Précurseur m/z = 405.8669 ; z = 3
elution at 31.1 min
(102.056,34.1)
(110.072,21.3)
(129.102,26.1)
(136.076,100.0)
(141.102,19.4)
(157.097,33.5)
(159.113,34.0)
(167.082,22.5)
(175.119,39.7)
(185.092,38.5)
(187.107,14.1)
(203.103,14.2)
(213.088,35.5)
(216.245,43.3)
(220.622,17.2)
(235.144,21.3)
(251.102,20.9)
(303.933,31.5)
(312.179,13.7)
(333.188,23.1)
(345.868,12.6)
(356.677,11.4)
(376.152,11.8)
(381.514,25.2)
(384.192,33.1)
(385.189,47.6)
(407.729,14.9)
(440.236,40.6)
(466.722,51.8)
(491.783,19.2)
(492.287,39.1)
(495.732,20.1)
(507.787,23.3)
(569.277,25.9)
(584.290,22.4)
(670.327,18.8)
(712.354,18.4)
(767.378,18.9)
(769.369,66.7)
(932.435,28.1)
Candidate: PSVYGGAGGHGTR (99%)
Molecular formula: C51H78N18O17; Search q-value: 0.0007; Organism: Mus musculus; Specificity: one end was not made by the enzyme
Identified fragments: 136.076 (immonium Y), 769.369 (y9), 466.722 (y10 2+), 385.189 (y9 2+), 175.119 (y1), 185.092 (b2), 159.113 (internal SV-CO), 157.097 (a2), 932.435 (y10), 333.188 (y3), 167.082 (b2-H2O), 584.290 (y6), 110.072 (immonium H), 712.354 (y8), 187.107 (internal SV), 356.677 (y8 2+)

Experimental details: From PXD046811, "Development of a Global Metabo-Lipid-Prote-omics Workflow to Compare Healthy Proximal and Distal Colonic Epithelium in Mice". The sample was prepared from Mus musculus. Conditions of this sample: genotype: wild type; health: healthy. Cleavage enzyme: trypsin. Mass spectrometer: Q Exactive HF-X. Fragmentation method: HCD.